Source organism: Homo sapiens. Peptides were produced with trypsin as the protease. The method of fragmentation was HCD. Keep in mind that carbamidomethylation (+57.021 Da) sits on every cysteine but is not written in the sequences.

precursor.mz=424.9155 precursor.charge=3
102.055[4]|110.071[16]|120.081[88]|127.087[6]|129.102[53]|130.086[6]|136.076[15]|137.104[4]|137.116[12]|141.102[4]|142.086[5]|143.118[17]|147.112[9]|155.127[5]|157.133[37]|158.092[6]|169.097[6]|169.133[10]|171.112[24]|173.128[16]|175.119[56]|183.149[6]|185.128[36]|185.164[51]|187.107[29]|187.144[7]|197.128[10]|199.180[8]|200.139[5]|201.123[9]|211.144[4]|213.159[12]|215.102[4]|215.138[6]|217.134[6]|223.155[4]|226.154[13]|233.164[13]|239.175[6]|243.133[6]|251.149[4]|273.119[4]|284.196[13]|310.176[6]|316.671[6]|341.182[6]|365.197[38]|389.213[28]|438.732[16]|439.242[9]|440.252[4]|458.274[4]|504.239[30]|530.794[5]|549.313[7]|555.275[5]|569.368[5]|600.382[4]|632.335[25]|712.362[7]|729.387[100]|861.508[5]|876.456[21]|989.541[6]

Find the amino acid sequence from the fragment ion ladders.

Converting the precursor at m/z 424.9155 (3+) to neutral mass gives 1271.725 Da.

With water plus a proton (19.018) as the starting point, the y ladder from the C-terminus reads:
y1 175.119: +156.101 = R
y3 389.213: +214.094 = tentatively D + V, order unknown
y4 504.239: +115.026 = D
y5 632.335: +128.096 = K
y6 729.387: +97.052 = P
y7 876.456: +147.069 = F
y8 989.541: +113.085 = L/I
Difference between MH+ and the last y ion: 283.19 = unidentified residues

b-ion ladder, read starting at the N-terminus, from a single proton (1.007):
b2 213.159: +212.152 = tentatively L/I + V, order unknown
b3 284.196: +71.037 = A

Partial sequence: [212.152 Da]ALFPKD[214.094 Da]R. Read L as L or I.

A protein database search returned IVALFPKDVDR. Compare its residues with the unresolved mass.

- IV: calculated 212.152, observed 212.152
- VD: calculated 214.095, observed 214.094
The whole peptide comes to 1271.724 Da, against 1271.725 measured.

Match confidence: 99%
Fragment ions: y6+ (729.387); Imm-F (120.081); y1+ (175.119); a2+ (185.164); y6++ (365.197); internal-AL-CO (157.133); internal-AL (185.128); y4+ (504.239); internal-DV-CO (187.107); y3+ (389.213); y5+ (632.335); internal-VA (171.112); y7+ (876.456); internal-VA-CO (143.118); y7++ (438.732); internal-PK (226.154); b3+ (284.196); b2+ (213.159); y6-NH3+ (712.362); y5++ (316.671); internal-PKD (341.182); y1-NH3+ (158.092); y8+ (989.541); internal-PKDVD (555.275); y9++ (530.794); internal-DV (215.102); internal-PKDV (440.252); y2-NH3+ (273.119)